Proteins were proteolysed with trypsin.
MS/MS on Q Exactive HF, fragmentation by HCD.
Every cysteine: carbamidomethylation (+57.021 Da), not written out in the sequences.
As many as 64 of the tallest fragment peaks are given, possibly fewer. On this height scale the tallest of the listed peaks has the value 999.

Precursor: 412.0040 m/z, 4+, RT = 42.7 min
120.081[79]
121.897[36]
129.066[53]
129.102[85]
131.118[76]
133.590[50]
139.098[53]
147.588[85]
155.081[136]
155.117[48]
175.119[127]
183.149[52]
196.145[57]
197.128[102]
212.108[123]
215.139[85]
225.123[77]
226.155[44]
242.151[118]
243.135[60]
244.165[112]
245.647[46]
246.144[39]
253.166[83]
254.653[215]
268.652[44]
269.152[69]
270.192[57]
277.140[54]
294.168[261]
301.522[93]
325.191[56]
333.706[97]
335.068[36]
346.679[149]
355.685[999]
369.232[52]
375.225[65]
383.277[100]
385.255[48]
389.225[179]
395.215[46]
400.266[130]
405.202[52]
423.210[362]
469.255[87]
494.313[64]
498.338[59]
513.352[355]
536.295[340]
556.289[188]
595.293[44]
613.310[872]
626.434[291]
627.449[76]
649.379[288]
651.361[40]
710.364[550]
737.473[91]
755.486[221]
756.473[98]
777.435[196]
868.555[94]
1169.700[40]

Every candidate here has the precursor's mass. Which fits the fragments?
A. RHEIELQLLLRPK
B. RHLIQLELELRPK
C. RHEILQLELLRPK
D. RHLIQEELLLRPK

RHEILQLELLRPK, option C. Number of matched b and y ions: 10 for A, 6 for B, 16 for C and 9 for D.

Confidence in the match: 0.99
Ion assignments: b3 (423.210); y4 (513.352); b4 (536.295); y5 (626.434); b5 (649.379); b2 (294.168); y6 (755.486); b6 (777.435); b6++ (389.225); y3 (400.266); b3++ (212.108); y2 (244.165); internal-LLR (383.277); y7 (868.555); y6-H2O (737.473); b2++ (147.588); y1-H2O (129.102); b5++ (325.191); b2-NH3 (277.140); y6-H2O++ (369.232); b3-H2O (405.202); a3 (395.215); y2-H2O (226.155); b4++ (268.652)
Looks chimeric with: IPGSFFR/2 at m/z 412.23, with y1 (175.119); y3 (469.255); y4 (556.289); y5 (613.310); y6 (710.364)